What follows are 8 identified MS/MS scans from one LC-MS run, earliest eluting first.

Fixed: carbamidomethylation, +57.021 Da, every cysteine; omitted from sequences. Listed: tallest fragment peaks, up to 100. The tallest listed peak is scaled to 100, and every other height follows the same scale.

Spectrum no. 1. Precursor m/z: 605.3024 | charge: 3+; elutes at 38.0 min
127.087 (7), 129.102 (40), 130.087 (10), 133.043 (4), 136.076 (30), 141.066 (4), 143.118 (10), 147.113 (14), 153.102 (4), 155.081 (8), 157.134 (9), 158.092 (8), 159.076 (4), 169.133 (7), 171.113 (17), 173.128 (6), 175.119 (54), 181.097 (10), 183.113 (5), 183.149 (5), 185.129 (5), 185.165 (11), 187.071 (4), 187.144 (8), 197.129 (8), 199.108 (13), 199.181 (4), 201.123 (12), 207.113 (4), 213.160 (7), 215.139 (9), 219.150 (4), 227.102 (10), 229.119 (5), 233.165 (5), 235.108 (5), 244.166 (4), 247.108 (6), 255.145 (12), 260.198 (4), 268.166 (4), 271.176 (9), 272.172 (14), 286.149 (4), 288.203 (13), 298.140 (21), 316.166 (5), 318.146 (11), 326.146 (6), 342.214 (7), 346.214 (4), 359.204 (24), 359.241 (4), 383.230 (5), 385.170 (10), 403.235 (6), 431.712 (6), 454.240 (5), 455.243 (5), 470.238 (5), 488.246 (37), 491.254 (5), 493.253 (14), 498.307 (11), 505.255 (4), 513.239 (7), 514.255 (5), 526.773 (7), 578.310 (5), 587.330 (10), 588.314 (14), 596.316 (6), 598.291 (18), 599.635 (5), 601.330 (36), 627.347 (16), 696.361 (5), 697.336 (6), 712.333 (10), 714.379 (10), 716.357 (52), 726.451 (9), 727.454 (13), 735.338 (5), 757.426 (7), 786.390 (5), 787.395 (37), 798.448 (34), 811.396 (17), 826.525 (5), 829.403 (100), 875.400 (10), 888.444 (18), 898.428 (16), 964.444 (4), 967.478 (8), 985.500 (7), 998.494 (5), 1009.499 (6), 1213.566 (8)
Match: ERLVESDPTADLESPR - almost certain
Bond coverage: 13 of 15
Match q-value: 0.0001
From protein: Tyrosine recombinase XerD (xerD, Q2RIC9)
Location: 87-102
Residues whose order the peaks leave open: E1-R2, L3-V4
Labelled peaks:
y1-NH3: 158.092
int AD-CO: 159.076
int PT-CO: 171.113
y1: 175.119
int PT-H2O: 181.097
int LV-CO: 185.165
int AD: 187.071
int PT: 199.108
int VE-CO: 201.123
int LV: 213.160
int VE: 229.119
y2-NH3: 255.145
y2: 272.172
b2: 286.149
y3: 359.204
int DPTA: 385.170
y4-H2O: 470.238
y4: 488.246
y9++: 493.253
b4: 498.307
b9-H2O++: 505.255
b9++: 514.255
y5: 601.330
b5: 627.347
b6-H2O: 696.361
b6: 714.379
y6: 716.357
y7: 787.395
b7-H2O: 811.396
b7: 829.403
y8: 888.444
y9-H2O: 967.478
y9: 985.500
b9-H2O: 1009.499
b11: 1213.566

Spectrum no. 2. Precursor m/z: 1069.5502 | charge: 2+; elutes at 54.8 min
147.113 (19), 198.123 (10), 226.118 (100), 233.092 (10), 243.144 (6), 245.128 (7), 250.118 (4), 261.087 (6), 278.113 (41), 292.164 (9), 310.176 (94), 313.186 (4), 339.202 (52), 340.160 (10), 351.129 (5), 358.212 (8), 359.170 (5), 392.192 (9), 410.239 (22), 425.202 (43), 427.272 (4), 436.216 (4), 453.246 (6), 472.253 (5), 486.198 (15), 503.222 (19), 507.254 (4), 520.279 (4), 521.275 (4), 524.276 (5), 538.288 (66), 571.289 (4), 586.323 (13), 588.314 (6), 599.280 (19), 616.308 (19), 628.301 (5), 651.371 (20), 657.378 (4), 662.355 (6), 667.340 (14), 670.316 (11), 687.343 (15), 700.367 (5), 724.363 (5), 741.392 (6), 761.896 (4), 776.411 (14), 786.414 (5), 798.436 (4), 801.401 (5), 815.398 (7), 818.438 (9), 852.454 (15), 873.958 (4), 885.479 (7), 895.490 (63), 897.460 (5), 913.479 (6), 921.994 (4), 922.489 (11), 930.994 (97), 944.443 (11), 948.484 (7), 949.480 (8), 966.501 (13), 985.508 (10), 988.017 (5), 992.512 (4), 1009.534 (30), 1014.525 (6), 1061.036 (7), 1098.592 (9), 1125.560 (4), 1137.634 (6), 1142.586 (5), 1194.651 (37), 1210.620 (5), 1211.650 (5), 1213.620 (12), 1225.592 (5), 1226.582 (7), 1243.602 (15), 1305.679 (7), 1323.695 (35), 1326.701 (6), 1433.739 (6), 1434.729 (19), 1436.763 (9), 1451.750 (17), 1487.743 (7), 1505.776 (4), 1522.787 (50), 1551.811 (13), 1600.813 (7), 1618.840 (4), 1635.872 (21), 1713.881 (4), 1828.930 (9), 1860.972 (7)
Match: YNPQLAQEGKNPFILDYK - almost certain
Bond coverage: 16 of 17
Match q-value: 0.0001
From protein: Pyruvate:ferredoxin oxidoreductase (Moth_0064, Q2RMD6)
Location: 1103-1120
Residues whose order the peaks leave open: P3-Q4
Labelled peaks:
y1: 147.113
int PQ-CO: 198.123
int PQ: 226.118
int KN: 243.144
int PF: 245.128
a2: 250.118
b2-NH3: 261.087
b2: 278.113
y2-H2O: 292.164
y2: 310.176
int QLA: 313.186
int PQL: 339.202
int NPQ: 340.160
int PFI: 358.212
int NPF: 359.170
int PQLA: 410.239
y3: 425.202
int NPQL: 453.246
int NPFI: 472.253
b4-NH3: 486.198
b4: 503.222
y4-H2O: 520.279
y4: 538.288
int PFILD: 586.323
a5: 588.314
b5-NH3: 599.280
b5: 616.308
y5: 651.371
y11++: 662.355
int PQLAQE: 667.340
b6-NH3: 670.316
b6: 687.343
y13++: 761.896
y6: 798.436
b7: 815.398
y14++: 818.438
y15-NH3++: 873.958
y7: 895.490
y16-H2O++: 921.994
y16-NH3++: 922.489
y16++: 930.994
b8: 944.443
y17++: 988.017
y8-NH3: 992.512
y8: 1009.534
precursor-NH3++: 1061.036
y9: 1137.634
y10: 1194.651
b11-H2O: 1225.592
b11-NH3: 1226.582
b11: 1243.602
y11-H2O: 1305.679
y11: 1323.695
y12-H2O: 1433.739
y12-NH3: 1434.729
y12: 1451.750
y13-NH3: 1505.776
y13: 1522.787
b14: 1600.813
y14-NH3: 1618.840
y14: 1635.872
b15: 1713.881
b16: 1828.930
y16: 1860.972

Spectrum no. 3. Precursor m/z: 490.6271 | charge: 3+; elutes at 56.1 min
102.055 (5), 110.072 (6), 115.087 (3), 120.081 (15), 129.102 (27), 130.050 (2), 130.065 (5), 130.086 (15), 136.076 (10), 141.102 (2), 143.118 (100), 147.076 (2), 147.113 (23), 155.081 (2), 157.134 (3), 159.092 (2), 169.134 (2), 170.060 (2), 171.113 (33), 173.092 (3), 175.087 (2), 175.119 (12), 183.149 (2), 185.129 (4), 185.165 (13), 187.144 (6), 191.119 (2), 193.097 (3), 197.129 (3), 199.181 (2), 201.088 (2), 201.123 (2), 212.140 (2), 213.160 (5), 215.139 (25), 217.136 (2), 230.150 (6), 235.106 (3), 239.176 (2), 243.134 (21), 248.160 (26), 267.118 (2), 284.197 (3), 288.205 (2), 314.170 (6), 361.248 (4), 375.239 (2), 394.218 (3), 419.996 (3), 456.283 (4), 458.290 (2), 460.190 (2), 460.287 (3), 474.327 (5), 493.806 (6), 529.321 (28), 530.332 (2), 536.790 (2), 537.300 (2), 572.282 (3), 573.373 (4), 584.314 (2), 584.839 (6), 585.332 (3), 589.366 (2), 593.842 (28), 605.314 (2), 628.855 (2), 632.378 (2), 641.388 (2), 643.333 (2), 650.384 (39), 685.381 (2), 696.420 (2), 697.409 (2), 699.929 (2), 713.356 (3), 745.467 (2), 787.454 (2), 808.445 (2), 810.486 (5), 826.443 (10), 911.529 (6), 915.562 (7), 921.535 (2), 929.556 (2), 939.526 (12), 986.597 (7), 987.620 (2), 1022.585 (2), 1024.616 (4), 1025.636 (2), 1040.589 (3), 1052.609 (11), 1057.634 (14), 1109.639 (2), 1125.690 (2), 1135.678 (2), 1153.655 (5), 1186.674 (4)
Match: AVLEAAGIRDILTK - almost certain
Bond coverage: 11 of 13
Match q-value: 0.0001
From protein: Small ribosomal subunit protein uS5 (rpsE, Q2RFR4)
Location: 113-126
Residues whose order the peaks leave open: G7-I8, R9-D10
Labelled peaks:
imm(E): 102.055
y1-H2O: 129.102
y1-NH3: 130.086
a2: 143.118
y1: 147.113
b2: 171.113
int EA-CO: 173.092
int VL-CO: 185.165
int LT-CO: 187.144
int LT-H2O: 197.129
int EA: 201.088
int VL: 213.160
int LT: 215.139
y2-H2O: 230.150
int LE: 243.134
y2: 248.160
b3: 284.197
int LEA: 314.170
y3: 361.248
y8++: 458.290
y4: 474.327
y9++: 493.806
y10++: 529.321
b6-H2O: 537.300
y11-H2O++: 584.839
y11-NH3++: 585.332
y11++: 593.842
y12-H2O++: 641.388
y12++: 650.384
y13++: 699.929
y6: 745.467
y8: 915.562
y9: 986.597
y10: 1057.634
b11: 1109.639
y11: 1186.674

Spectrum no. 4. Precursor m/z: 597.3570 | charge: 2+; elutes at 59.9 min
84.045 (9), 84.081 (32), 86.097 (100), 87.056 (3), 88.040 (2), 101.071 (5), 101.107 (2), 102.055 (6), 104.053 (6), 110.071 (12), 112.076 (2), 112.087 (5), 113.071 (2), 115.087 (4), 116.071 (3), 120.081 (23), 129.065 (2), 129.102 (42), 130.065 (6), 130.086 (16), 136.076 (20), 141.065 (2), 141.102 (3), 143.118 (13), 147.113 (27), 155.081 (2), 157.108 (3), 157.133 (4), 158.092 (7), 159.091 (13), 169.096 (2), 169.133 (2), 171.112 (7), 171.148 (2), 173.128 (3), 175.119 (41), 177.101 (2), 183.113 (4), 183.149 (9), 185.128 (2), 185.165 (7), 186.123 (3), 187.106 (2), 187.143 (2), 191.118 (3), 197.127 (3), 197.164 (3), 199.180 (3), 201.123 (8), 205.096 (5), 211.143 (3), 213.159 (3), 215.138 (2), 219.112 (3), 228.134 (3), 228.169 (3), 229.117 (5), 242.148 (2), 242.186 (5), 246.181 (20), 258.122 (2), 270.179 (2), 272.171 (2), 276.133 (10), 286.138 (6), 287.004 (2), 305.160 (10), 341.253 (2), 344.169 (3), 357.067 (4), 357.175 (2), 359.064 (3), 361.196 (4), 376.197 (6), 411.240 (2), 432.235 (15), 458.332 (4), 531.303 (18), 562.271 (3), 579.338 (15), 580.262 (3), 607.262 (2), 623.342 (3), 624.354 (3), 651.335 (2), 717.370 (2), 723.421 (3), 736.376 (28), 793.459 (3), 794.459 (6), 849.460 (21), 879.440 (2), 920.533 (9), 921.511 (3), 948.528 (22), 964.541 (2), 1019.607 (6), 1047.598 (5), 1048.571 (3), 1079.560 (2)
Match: RFFIGDLVVK - highly likely
Bond coverage: 4 of 9
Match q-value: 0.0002
Residues whose order the peaks leave open: R1-D6
Labelled peaks:
imm(K-NH3): 84.081
imm(L/I): 86.097
imm(D): 88.040
imm(K): 101.107
imm(R-NH3): 112.087
imm(F): 120.081
y1-H2O: 129.102
y1-NH3: 130.086
y1: 147.113
y2-H2O: 228.169
y2: 246.181
int IGD: 286.138
y4: 458.332
b6: 736.376
b7: 849.460
a8: 920.533
b8: 948.528
a9: 1019.607
b9: 1047.598

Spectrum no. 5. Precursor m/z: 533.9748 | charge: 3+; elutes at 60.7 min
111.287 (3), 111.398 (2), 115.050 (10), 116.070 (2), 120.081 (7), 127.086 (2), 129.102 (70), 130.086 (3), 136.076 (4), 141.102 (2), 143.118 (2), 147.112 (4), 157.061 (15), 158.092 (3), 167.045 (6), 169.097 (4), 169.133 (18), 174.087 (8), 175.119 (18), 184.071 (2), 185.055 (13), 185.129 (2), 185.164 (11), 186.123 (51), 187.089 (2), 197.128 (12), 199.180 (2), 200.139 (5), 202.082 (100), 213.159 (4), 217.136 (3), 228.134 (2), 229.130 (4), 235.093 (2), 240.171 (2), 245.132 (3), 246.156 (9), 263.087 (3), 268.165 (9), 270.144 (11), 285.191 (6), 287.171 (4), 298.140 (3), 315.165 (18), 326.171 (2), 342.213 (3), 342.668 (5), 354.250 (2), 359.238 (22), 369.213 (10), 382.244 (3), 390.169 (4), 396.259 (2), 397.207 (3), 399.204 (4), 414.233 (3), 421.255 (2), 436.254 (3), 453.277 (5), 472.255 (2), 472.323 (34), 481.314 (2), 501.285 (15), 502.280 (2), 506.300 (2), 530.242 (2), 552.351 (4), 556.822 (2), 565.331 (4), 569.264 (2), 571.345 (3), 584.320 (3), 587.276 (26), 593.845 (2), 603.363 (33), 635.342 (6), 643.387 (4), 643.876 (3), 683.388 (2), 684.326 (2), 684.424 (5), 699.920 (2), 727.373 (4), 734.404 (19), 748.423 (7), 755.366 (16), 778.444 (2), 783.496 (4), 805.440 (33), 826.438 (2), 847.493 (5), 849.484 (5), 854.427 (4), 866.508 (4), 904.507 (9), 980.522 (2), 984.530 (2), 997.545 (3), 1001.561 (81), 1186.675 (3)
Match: SNIVGKPVAMMLLAR - almost certain
Bond coverage: 13 of 14
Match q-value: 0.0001
From protein: Bifunctional protein FolD (folD, Q2RIB4)
Location: 167-181
Residues whose order the peaks leave open: S1-N2
Labelled peaks:
y1-NH3: 158.092
int PV-CO: 169.133
a2: 174.087
y1: 175.119
b2-H2O: 184.071
b2-NH3: 185.055
int LA: 185.129
int IV-CO: 185.164
int GK: 186.123
int PV: 197.128
int NI-CO: 200.139
b2: 202.082
int IV: 213.159
int ML-CO: 217.136
int NI: 228.134
y2-NH3: 229.130
int MM-CO: 235.093
int ML: 245.132
y2: 246.156
int MM: 263.087
int PVA: 268.165
int VGK: 285.191
a3: 287.171
b3-NH3: 298.140
b3: 315.165
y3-NH3: 342.213
y3: 359.238
int VGKP: 382.244
int KPVA: 396.259
b4-NH3: 397.207
int PVAM: 399.204
b4: 414.233
y4: 472.323
y9++: 501.285
int PVAMM: 530.242
y10-NH3++: 556.822
y10++: 565.331
y11++: 593.845
y5: 603.363
y13++: 699.920
y6: 734.404
y14-NH3++: 748.423
b8-NH3: 778.444
y7: 805.440
b9-NH3: 849.484
b9: 866.508
y8: 904.507
b10-NH3: 980.522
y9-NH3: 984.530
b10: 997.545
y9: 1001.561
y11: 1186.675
Probable co-eluting peptide: DRTVDPAVLEM(ox)LVK [z=3] - y1 147.112, y4 506.300, b5 587.276, y5 635.342, b6 684.326, b7 755.366, y7 847.493

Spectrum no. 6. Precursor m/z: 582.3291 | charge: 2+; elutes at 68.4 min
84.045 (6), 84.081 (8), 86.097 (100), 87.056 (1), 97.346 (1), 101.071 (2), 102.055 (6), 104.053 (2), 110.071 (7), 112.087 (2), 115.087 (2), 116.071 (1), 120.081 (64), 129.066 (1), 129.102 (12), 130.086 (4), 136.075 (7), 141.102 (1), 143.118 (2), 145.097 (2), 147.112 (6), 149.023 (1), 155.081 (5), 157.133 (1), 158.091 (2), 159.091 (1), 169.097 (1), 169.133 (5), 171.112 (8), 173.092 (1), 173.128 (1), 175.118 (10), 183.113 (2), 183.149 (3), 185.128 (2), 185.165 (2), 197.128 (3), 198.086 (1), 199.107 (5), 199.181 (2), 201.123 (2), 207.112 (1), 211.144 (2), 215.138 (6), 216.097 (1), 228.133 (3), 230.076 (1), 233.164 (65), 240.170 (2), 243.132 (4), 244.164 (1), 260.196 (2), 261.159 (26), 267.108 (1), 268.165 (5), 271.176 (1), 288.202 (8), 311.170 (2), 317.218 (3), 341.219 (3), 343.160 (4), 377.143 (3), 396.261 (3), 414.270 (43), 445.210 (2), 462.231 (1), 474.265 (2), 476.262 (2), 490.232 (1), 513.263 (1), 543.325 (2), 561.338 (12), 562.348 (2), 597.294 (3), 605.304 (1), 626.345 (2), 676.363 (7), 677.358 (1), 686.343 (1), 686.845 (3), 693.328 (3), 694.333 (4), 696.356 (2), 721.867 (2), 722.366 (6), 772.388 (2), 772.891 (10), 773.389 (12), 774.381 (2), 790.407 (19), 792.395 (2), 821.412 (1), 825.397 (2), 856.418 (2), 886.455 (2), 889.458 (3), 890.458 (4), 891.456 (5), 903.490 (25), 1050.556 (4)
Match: LFLNDFPGLK - almost certain
Bond coverage: 9 of 9
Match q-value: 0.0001
Residues whose order the peaks leave open: none
Labelled peaks:
imm(K-NH3): 84.081
imm(L/I): 86.097
imm(N): 87.056
imm(F): 120.081
y1-H2O: 129.102
y1-NH3: 130.086
int GL-CO: 143.118
y1: 147.112
int PG: 155.081
int GL: 171.112
int LN: 228.133
int ND: 230.076
a2: 233.164
y2: 260.196
b2: 261.159
int PGL: 268.165
y3: 317.218
int LND: 343.160
int NDF: 377.143
y4-H2O: 396.261
y4: 414.270
int FLND: 490.232
y5: 561.338
y6: 676.363
y7: 790.407
y8: 903.490
y9: 1050.556

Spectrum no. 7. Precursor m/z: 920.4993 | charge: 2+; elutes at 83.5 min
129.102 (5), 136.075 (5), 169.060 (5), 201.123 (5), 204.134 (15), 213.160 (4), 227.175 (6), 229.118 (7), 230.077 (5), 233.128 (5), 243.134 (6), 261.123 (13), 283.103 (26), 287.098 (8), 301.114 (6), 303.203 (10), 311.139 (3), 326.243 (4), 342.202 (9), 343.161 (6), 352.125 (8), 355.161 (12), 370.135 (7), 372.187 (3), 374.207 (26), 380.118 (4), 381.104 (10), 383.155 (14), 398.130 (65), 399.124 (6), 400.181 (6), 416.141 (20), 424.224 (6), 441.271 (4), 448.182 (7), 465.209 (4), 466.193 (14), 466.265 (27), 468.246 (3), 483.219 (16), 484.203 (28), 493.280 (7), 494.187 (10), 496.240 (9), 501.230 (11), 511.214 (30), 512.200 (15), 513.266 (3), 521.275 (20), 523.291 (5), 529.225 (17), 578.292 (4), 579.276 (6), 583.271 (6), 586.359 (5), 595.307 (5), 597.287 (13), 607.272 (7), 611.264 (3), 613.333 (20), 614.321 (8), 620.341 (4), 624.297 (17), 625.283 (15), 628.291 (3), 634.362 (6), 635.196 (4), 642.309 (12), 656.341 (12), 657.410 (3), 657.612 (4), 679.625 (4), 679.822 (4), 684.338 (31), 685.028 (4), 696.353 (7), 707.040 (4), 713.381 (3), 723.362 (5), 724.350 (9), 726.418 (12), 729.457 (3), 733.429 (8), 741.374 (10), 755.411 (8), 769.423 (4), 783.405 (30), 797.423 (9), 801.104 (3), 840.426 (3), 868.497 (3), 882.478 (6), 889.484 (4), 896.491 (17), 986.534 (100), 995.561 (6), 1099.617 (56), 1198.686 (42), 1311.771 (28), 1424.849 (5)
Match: EGNDLLVIPYLFYVGK - almost certain
Bond coverage: 12 of 15
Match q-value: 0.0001
From protein: DUF4380 domain-containing protein (Moth_2023, Q2RGX0)
Location: 218-233
Residues whose order the peaks leave open: E1-N3, G15-K16
Labelled peaks:
y1-H2O: 129.102
imm(Y): 136.075
b2-H2O: 169.060
int DL-CO: 201.123
y2: 204.134
int LV: 213.160
int LL: 227.175
int DL: 229.118
int ND: 230.077
int PY-CO: 233.128
int PY: 261.123
b3-H2O: 283.103
int GND: 287.098
b3: 301.114
y3: 303.203
int FY: 311.139
int LLV: 326.243
int DLL: 342.202
int NDL: 343.161
int IPY: 374.207
b4-H2O: 398.130
int GNDL: 400.181
b4: 416.141
int YLF: 424.224
int DLLV: 441.271
y4: 466.265
a5: 501.230
b5-H2O: 511.214
b5-NH3: 512.200
int PYLF: 521.275
int LFYV: 523.291
b5: 529.225
y5: 613.333
b6-H2O: 624.297
b6-NH3: 625.283
b6: 642.309
int PYLFY: 684.338
a7: 713.381
b7-H2O: 723.362
b7-NH3: 724.350
y6: 726.418
b7: 741.374
int PYLFYV: 783.405
y7: 889.484
y8: 986.534
y9: 1099.617
y10: 1198.686
y11: 1311.771
y12: 1424.849

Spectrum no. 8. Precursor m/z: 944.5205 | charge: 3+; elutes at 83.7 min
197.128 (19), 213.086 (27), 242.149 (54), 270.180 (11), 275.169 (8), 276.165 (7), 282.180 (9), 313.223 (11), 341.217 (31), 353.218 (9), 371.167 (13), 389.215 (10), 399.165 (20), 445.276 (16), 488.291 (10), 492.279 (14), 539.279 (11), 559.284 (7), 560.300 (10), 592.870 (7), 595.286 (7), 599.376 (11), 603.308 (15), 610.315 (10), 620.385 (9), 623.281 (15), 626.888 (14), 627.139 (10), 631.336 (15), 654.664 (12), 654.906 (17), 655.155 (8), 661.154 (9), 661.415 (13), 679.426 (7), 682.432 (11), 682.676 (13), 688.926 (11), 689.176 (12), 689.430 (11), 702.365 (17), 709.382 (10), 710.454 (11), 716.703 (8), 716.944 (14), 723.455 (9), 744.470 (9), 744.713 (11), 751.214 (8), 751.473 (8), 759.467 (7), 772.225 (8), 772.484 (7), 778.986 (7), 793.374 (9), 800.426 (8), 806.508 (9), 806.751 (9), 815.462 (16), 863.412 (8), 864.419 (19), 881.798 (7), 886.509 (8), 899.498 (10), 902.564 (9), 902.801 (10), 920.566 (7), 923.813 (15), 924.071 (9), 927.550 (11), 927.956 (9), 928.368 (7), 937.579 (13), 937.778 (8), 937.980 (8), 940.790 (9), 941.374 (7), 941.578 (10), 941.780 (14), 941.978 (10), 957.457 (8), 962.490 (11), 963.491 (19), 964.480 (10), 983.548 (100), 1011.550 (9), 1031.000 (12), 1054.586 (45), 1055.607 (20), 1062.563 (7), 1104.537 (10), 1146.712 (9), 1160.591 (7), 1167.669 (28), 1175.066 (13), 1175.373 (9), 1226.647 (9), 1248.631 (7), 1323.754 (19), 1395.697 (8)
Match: AAVVFDPYVATNFLGVIAPALAADAVQK - almost certain
Bond coverage: 18 of 27
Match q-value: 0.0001
Residues whose order the peaks leave open: A1-V3, P7-V9, A10-N12, G15-V16, A25-V26, Q27-K28
Labelled peaks:
b3: 242.149
int AVV: 270.180
y2: 275.169
int IAP: 282.180
a4: 313.223
b4: 341.217
int IAPA: 353.218
y4: 445.276
b5: 488.291
y10++: 492.279
int PALAAD: 539.279
y5: 560.300
b6: 603.308
y6: 631.336
y7: 702.365
y8: 815.462
y9: 886.509
b9: 962.490
y10: 983.548
y11: 1054.586
y12: 1167.669
b12: 1248.631
y14: 1323.754
b13: 1395.697

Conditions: The sample originates from Moorella thermoacetica ATCC 39073. Experimental condition: strain: ATCC 39073; material: spores; treatment: sporulation at 55 °C; medium: meat liver agar; extract: total spore protein extract. Enzymatic digestion was performed using trypsin. Measured on Exactive Plus (HCD).